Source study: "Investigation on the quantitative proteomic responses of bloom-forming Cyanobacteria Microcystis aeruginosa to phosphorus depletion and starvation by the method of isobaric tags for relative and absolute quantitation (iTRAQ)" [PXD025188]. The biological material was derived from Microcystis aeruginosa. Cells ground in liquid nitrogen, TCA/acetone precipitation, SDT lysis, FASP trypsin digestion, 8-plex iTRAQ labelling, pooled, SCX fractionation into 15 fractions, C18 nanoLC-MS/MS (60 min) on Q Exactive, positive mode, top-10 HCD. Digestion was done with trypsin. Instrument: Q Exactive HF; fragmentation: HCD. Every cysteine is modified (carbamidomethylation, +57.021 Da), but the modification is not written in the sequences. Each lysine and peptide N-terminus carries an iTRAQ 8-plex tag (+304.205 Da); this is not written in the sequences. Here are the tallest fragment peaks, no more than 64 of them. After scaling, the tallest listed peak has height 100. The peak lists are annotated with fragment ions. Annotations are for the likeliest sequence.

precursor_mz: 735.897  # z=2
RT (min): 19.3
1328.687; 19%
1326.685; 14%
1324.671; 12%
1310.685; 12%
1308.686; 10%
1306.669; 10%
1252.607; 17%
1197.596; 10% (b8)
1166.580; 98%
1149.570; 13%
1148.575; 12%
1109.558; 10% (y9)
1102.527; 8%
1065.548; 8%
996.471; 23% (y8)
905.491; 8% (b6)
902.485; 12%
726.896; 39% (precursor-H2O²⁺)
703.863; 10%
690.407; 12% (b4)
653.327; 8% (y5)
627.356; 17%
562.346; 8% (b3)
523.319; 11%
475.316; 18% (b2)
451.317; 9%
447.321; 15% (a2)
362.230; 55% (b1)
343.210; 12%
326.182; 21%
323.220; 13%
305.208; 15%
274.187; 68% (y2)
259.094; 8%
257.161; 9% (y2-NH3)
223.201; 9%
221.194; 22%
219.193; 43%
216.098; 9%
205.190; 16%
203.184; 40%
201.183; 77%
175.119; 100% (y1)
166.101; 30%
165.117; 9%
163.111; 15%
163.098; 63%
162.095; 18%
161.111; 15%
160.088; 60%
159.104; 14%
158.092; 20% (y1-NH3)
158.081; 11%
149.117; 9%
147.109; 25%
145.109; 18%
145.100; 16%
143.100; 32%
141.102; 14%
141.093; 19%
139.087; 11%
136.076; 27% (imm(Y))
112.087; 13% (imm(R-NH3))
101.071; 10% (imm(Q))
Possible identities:
1) GLSQQSYEVR (confident)
Elemental formula: C56[13C]7H103N18[15N]O21; Calculated monoisotopic mass: 1469.7781 Da; Intensity explained: 32%; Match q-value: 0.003; Source protein: Putative glycosyl transferase (MAE_60890, B0JK57); Organism: Microcystis aeruginosa; Neutral mass: 1469.779 Da; Residues whose order the peaks leave open: Y7-E8